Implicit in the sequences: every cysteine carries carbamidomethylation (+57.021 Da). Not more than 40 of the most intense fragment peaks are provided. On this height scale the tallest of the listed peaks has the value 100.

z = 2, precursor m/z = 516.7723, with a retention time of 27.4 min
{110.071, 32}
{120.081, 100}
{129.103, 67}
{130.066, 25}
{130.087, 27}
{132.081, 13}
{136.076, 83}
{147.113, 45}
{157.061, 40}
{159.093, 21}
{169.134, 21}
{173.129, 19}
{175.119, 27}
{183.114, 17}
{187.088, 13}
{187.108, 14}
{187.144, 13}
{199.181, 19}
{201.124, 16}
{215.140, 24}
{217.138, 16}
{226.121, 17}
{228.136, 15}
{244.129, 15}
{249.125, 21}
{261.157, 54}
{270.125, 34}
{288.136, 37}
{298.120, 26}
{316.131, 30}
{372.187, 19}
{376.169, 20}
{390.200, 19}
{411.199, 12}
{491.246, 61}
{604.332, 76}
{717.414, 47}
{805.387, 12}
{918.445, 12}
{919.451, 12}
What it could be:
- EWILTENK - near certain
PTMs: none
Formula: C47H73N11O15
Theoretical neutral mass: 1031.5288 Da
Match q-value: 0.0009
Observed mass: 1031.530 Da
Order not shown by the fragments: E1-W2
Peak labels:
{110.071, 32} none
{120.081, 100} none
{129.103, 67} y1-H2O
{130.066, 25} none
{130.087, 27} y1-NH3
{132.081, 13} none
{136.076, 83} none
{147.113, 45} y1
{157.061, 40} none
{159.093, 21} imm(W)
{169.134, 21} none
{173.129, 19} none
{175.119, 27} none
{183.114, 17} none
{187.088, 13} none
{187.108, 14} none
{187.144, 13} LT-CO internal
{199.181, 19} none
{201.124, 16} none
{215.140, 24} LT internal
{217.138, 16} none
{226.121, 17} none
{228.136, 15} none
{244.129, 15} y2-NH3
{249.125, 21} none
{261.157, 54} y2
{270.125, 34} none
{288.136, 37} a2
{298.120, 26} b2-H2O
{316.131, 30} b2
{372.187, 19} y3-H2O
{376.169, 20} none
{390.200, 19} y3
{411.199, 12} none
{491.246, 61} y4
{604.332, 76} y5
{717.414, 47} y6
{805.387, 12} none
{918.445, 12} none
{919.451, 12} none

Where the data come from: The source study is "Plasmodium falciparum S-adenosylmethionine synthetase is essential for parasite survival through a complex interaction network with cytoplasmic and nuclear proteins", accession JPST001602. Conditions of this sample: organism: Plasmodium falciparum; strain: NF54; extract: streptavidin pull-down of biotinylated proteins; method: nanoLC-MS/MS Orbitrap Exploris 480 DDA positive mode. The peptides come from proteins digested with trypsin. The spectra were recorded with HCD fragmentation.